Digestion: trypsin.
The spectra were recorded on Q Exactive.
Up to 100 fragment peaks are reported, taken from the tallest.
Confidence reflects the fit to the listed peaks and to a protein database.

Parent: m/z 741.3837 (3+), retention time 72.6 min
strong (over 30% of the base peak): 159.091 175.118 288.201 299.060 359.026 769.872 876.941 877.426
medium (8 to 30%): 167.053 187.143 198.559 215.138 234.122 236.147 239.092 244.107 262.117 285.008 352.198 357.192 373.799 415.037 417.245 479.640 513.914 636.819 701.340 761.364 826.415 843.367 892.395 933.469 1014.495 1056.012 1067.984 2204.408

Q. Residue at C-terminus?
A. It is arginine (R).

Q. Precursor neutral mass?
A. The calculation (m/z − 1.00728) × 3 returns 2221.129 Da.

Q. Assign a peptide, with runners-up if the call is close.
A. LGWLTLHEQMPERVDELR (confidence 99%)

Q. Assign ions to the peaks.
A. 159.091 (W immonium), 876.941 (y14^2), 288.201 (y2), 175.118 (y1), 769.872 (y12^2), 933.469 (y15^2), 357.192 (b3), 701.340 (y11^2), 826.415 (y13^2), 417.245 (y3), 244.107 (internal-GW), 761.364 (y12-NH3^2), 636.819 (y10^2), 187.143 (internal-LT-CO), 352.198 (internal-TLH), 215.138 (internal-LT)

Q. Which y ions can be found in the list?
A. y1, y2, y3, y10, y11, y12, y13, y14 and y15.

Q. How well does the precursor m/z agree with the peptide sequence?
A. Theoretical m/z = 741.3844, thus error = -0.9 ppm.